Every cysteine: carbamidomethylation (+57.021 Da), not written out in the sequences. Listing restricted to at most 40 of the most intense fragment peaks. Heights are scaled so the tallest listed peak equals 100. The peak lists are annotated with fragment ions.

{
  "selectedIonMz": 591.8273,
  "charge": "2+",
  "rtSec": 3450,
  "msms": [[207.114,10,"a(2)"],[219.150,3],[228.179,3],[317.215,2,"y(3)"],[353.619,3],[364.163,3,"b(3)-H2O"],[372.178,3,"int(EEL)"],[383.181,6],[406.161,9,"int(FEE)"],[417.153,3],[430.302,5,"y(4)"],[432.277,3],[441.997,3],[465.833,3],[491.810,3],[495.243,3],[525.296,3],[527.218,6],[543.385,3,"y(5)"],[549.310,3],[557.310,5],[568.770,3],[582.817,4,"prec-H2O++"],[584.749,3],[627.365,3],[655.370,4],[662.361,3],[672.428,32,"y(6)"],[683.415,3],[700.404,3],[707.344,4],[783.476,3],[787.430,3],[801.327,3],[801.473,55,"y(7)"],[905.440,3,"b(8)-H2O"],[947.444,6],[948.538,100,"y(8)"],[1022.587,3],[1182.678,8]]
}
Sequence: SFFEELLGLK
Posterior probability: 99%
Formula: C57H87N11O16
Theoretical neutral mass: 1181.6332 Da
Error: +5.8 ppm
Protein match: Transcriptional regulator, TetR family (SAMN05444388_102475, A0A1M5JD15)
Residues: 179-188
Precursor neutral mass: 1181.640 Da
Residues the ladder does not order: S1-F2, G8-K10

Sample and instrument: The origin of the sample is Flavobacterium johnsoniae. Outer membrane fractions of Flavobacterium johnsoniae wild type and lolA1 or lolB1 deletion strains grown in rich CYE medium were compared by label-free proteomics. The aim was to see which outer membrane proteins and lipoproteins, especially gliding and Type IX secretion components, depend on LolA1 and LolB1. Proteolysis: trypsin. Note that the instrument was timsTOF Pro.